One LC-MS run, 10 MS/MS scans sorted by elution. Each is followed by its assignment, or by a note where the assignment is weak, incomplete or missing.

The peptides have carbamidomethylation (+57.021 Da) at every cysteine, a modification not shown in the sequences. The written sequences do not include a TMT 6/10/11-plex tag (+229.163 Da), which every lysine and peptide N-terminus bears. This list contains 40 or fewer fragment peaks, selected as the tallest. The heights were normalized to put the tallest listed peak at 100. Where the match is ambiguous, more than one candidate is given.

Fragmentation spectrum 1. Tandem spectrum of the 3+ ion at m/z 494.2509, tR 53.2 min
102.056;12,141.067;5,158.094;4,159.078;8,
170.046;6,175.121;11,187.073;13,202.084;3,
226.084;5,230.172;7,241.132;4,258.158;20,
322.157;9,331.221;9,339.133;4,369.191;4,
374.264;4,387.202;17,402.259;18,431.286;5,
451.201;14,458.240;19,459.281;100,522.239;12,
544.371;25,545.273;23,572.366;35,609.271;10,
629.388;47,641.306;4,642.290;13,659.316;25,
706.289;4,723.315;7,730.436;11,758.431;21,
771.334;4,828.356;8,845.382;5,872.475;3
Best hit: TAGLGENSAEM[Oxidation]R - high, 99%
PTMs: oxidation on M11 | Molecular formula: C56[13C]4H102N17[15N]O23S | Share of listed intensity explained: 91% | Neutral mass: 1479.731 Da | Specificity: one end was not made by the enzyme
Annotation: 175.121 -> y1, 322.157 -> y2, 451.201 -> y3, 522.239 -> y4, 609.271 -> y5, 723.315 -> y6, 331.221 -> b1, 402.259 -> b2, 459.281 -> b3, 572.366 -> b4, 629.388 -> b5, 758.431 -> b6, 872.475 -> b7, 158.094 -> y1-17, 258.158 -> y2-64, 387.202 -> y3-64, 458.240 -> y4-64, 545.273 -> y5-64, 659.316 -> y6-64, 706.289 -> y6-17, 845.382 -> y8-64, 374.264 -> a2, 431.286 -> a3, 544.371 -> a4, 730.436 -> a6, 141.067 -> internal-SA-18, 159.078 -> internal-SA, 187.073 -> internal-GE, 202.084 -> internal-NS, 102.056 -> E immonium, 230.172 -> cleaved tag

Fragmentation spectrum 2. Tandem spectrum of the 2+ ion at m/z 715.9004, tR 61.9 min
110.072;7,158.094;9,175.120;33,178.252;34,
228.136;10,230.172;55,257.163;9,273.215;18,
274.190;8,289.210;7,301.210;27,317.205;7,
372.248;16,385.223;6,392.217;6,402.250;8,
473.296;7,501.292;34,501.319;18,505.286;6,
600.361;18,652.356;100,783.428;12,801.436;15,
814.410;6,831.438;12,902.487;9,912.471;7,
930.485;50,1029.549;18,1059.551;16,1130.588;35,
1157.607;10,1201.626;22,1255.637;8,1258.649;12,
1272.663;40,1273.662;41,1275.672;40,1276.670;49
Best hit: AAEVNSEVQVR - high, 99%
PTMs: only the fixed ones | Molecular formula: C57[13C]4H104N17[15N]O21 | Share of listed intensity explained: 55% | Neutral mass: 1429.786 Da | Specificity: one end was not made by the enzyme
Annotation: 175.120 -> y1, 274.190 -> y2, 402.250 -> y3, 501.319 -> y4, 831.438 -> y7, 1059.551 -> y9, 1130.588 -> y10, 301.210 -> b1, 372.248 -> b2, 501.292 -> b3, 600.361 -> b4, 801.436 -> b6, 930.485 -> b7, 1029.549 -> b8, 1157.607 -> b9, 158.094 -> y1-17, 257.163 -> y2-17, 385.223 -> y3-17, 814.410 -> y7-17, 783.428 -> b6-18, 912.471 -> b7-18, 273.215 -> a1, 473.296 -> a3, 902.487 -> a7, 228.136 -> internal-VQ, 230.172 -> cleaved tag

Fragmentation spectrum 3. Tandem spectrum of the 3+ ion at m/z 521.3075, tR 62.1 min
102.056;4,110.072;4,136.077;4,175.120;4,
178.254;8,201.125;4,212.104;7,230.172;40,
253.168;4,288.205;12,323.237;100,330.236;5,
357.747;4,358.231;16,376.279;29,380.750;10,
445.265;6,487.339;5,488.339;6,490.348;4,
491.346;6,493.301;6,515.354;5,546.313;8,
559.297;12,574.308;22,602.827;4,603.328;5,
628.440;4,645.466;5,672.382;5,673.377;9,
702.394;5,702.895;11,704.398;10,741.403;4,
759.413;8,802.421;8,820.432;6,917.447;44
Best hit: GGTEVEN[Deamidated]LRK - high, 99%
PTMs: deamidation on N7 | Molecular formula: C61[13C]8H118N16[15N]2O22 | Share of listed intensity explained: 63% | Neutral mass: 1560.901 Da
Annotation: 376.279 -> y1, 645.466 -> y3, 323.237 -> y3^2, 380.750 -> y4^2, 445.265 -> b3, 574.308 -> b4, 673.377 -> b5, 802.421 -> b6, 917.447 -> b7, 515.354 -> y2-17, 628.440 -> y3-17, 546.313 -> a4, 102.056 -> E immonium, 230.172 -> cleaved tag

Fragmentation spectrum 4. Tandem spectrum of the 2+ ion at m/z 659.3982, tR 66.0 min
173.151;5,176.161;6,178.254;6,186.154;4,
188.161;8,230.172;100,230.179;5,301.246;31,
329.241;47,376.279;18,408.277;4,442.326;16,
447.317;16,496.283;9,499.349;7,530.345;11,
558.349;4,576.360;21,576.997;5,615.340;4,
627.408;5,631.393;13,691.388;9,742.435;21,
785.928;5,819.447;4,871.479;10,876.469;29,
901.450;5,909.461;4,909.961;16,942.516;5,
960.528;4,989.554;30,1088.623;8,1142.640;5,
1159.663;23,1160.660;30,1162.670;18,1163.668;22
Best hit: VIGQDEAK - high, 99%
PTMs: only the fixed ones | Molecular formula: C52[13C]8H102N12[15N]2O18 | Share of listed intensity explained: 63% | Neutral mass: 1316.782 Da | Specificity: one end was not made by the enzyme
Annotation: 376.279 -> y1, 447.317 -> y2, 576.360 -> y3, 691.388 -> y4, 819.447 -> y5, 876.469 -> y6, 989.554 -> y7, 329.241 -> b1, 442.326 -> b2, 499.349 -> b3, 627.408 -> b4, 742.435 -> b5, 871.479 -> b6, 942.516 -> b7, 558.349 -> y3-18, 301.246 -> a1, 230.172 -> cleaved tag

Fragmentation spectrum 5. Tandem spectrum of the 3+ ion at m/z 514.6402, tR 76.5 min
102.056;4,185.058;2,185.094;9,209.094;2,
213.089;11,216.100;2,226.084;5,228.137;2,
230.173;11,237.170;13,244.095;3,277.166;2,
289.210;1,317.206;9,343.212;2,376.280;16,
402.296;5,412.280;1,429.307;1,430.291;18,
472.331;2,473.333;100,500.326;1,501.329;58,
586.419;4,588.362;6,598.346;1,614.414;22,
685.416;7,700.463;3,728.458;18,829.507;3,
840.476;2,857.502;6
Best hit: SIAINQ[Deamidated]PDPK - high, 98%
PTMs: deamidation on Q6 | Molecular formula: C63[13C]8H118N14[15N]2O21 | Share of listed intensity explained: 94% | Neutral mass: 1540.899 Da
Annotation: 376.280 -> y1, 473.333 -> y2, 237.170 -> y2^2, 588.362 -> y3, 685.416 -> y4, 343.212 -> y4^2, 317.206 -> b1, 430.291 -> b2, 501.329 -> b3, 614.414 -> b4, 728.458 -> b5, 857.502 -> b6, 412.280 -> b2-18, 840.476 -> b6-17, 289.210 -> a1, 402.296 -> a2, 586.419 -> a4, 700.463 -> a5, 829.507 -> a6, 185.094 -> internal-PD-28, 213.089 -> internal-PD, 216.100 -> internal-NQ[Deamidated]-28, 228.137 -> internal-IN, 244.095 -> internal-NQ[Deamidated], 230.173 -> cleaved tag

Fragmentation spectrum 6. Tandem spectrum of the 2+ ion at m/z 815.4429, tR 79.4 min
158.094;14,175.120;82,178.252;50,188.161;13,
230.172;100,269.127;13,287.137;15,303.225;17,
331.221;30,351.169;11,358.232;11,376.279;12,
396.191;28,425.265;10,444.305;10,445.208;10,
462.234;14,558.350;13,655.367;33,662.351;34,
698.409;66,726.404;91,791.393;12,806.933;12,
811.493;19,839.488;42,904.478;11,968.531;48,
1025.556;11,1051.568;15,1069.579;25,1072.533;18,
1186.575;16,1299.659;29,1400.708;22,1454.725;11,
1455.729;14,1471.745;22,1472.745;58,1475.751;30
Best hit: TINN[Ammonia-loss]AIETVSAER - medium, 75%; other - very low, 25%
Neutral mass: 1628.871 Da
Annotation: 175.120 -> y1, 462.234 -> y4, 662.351 -> y6, 791.393 -> y7, 904.478 -> y8, 1072.533 -> y10, 1186.575 -> y11, 1299.659 -> y12, 331.221 -> b1, 444.305 -> b2, 558.350 -> b3, 655.367 -> b4, 726.404 -> b5, 839.488 -> b6, 968.531 -> b7, 1069.579 -> b8, 158.094 -> y1-17, 287.137 -> y2-17, 445.208 -> y4-17, 1051.568 -> b8-18, 303.225 -> a1, 698.409 -> a5, 811.493 -> a6, 806.933 -> p-17^2, 396.191 -> internal-INN[Ammonia-loss]A, 230.172 -> cleaved tag

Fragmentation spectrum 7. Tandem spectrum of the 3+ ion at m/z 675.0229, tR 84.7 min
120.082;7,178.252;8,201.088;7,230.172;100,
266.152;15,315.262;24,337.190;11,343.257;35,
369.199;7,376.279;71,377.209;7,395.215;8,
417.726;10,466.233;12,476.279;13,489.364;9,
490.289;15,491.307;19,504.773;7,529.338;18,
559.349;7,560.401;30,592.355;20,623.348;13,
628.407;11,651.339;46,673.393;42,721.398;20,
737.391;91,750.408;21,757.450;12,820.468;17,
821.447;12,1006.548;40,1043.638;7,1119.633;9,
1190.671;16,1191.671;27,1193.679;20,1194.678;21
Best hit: M[Oxidation]VFNPPAAEAVCDK - high, 99%
PTMs: oxidation on M1 | Molecular formula: C83[13C]8H145N19[15N]2O26S2 | Share of listed intensity explained: 55% | Neutral mass: 2022.047 Da | Specificity: one end was not made by the enzyme
Annotation: 376.279 -> y1, 491.307 -> y2, 651.339 -> y3, 750.408 -> y4, 821.447 -> y5, 377.209 -> b1, 476.279 -> b2, 623.348 -> b3, 737.391 -> b4, 559.349 -> b3-64, 673.393 -> b4-64, 266.152 -> internal-PPA, 337.190 -> internal-PPAA, 466.233 -> internal-PPAAE, 120.082 -> F immonium, 230.172 -> cleaved tag

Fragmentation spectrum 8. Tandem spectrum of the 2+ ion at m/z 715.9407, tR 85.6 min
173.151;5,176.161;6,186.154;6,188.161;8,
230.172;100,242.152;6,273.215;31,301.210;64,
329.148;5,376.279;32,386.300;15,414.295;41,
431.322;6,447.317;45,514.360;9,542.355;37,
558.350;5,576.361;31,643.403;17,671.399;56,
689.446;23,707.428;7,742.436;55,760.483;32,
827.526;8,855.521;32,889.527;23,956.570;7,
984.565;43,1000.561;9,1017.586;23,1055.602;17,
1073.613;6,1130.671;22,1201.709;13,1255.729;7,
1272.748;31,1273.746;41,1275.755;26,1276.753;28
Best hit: ALQEALEAK - high, 99%
PTMs: only the fixed ones | Molecular formula: C58[13C]8H113N13[15N]2O19 | Share of listed intensity explained: 81% | Neutral mass: 1429.867 Da | Specificity: one end was not made by the enzyme
Annotation: 376.279 -> y1, 447.317 -> y2, 576.361 -> y3, 689.446 -> y4, 760.483 -> y5, 889.527 -> y6, 1017.586 -> y7, 1130.671 -> y8, 301.210 -> b1, 414.295 -> b2, 542.355 -> b3, 671.399 -> b4, 742.436 -> b5, 855.521 -> b6, 984.565 -> b7, 1055.602 -> b8, 558.350 -> y3-18, 1000.561 -> y7-17, 273.215 -> a1, 386.300 -> a2, 514.360 -> a3, 643.403 -> a4, 827.526 -> a6, 956.570 -> a7, 707.428 -> p-17^2, 242.152 -> internal-LQ, 329.148 -> internal-QEA, 230.172 -> cleaved tag

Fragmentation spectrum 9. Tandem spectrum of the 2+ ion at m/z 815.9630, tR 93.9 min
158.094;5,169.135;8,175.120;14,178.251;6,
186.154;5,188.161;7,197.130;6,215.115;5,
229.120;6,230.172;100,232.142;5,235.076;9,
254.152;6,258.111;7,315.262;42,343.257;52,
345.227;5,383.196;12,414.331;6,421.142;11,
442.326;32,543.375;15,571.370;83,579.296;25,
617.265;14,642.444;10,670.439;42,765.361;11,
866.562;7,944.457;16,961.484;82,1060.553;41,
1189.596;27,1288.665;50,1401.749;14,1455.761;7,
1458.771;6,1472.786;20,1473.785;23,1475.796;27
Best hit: IVEVPVGEAM[Dioxidation]IGR - fairly high, 85%; other - very low, 15%
PTMs: dioxidation on M10 | Molecular formula: C68[13C]4H124N17[15N]O22S | Share of listed intensity explained: 87% | Neutral mass: 1629.911 Da
Annotation: 175.120 -> y1, 232.142 -> y2, 345.227 -> y3, 579.296 -> y5, 765.361 -> y7, 961.484 -> y9, 1060.553 -> y10, 1189.596 -> y11, 1288.665 -> y12, 343.257 -> b1, 442.326 -> b2, 571.370 -> b3, 670.439 -> b4, 866.562 -> b6, 158.094 -> y1-17, 215.115 -> y2-17, 944.457 -> y9-17, 315.262 -> a1, 414.331 -> a2, 543.375 -> a3, 642.444 -> a4, 169.135 -> internal-VP-28, 197.130 -> internal-VP, 229.120 -> internal-VE, 235.076 -> internal-AM[Dioxidation], 254.152 -> internal-PVG, 258.111 -> internal-GEA, 383.196 -> internal-PVGE, 421.142 -> internal-GEAM[Dioxidation], 617.265 -> internal-PVGEAM[Dioxidation], 230.172 -> cleaved tag

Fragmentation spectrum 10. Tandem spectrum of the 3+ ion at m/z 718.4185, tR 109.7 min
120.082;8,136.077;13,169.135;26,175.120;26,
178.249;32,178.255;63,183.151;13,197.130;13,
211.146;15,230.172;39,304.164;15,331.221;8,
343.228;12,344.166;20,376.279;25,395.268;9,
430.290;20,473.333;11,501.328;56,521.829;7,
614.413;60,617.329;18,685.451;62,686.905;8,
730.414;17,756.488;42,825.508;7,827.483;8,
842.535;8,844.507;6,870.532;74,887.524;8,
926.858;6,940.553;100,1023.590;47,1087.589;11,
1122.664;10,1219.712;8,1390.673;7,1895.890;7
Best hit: TVAIAANPVM[Oxidation]PLIAIEER - low, 50%; TVAIAANPVM[Oxidation]PLLAIEER - low, 50%
Neutral mass: 2152.234 Da
Annotation for the leading candidate: 175.120 -> y1, 304.164 -> y2, 617.329 -> y5, 730.414 -> y6, 940.553 -> y8, 1087.589 -> y9, 331.221 -> b1, 430.290 -> b2, 501.328 -> b3, 614.413 -> b4, 685.451 -> b5, 756.488 -> b6, 870.532 -> b7, 1023.590 -> y9-64, 1122.664 -> y10-64, 1219.712 -> y11-64, 473.333 -> a3, 842.535 -> a7, 169.135 -> internal-PV-28, 183.151 -> internal-PL-28, 197.130 -> internal-PV, 211.146 -> internal-PL, 344.166 -> internal-PVM[Oxidation], 395.268 -> internal-PLIA, 230.172 -> cleaved tag

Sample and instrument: The sample is from Desulfitobacterium hafniense DCB-2. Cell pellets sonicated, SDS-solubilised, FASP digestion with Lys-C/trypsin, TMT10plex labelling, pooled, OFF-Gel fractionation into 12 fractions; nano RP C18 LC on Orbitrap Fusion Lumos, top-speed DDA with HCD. Sample conditions: strain: DCB-2; material: cells; extract: OFF-Gel peptide fraction; fraction: 02. The digesting enzyme was trypsin. Fragmentation: HCD; instrument: Orbitrap Fusion Lumos.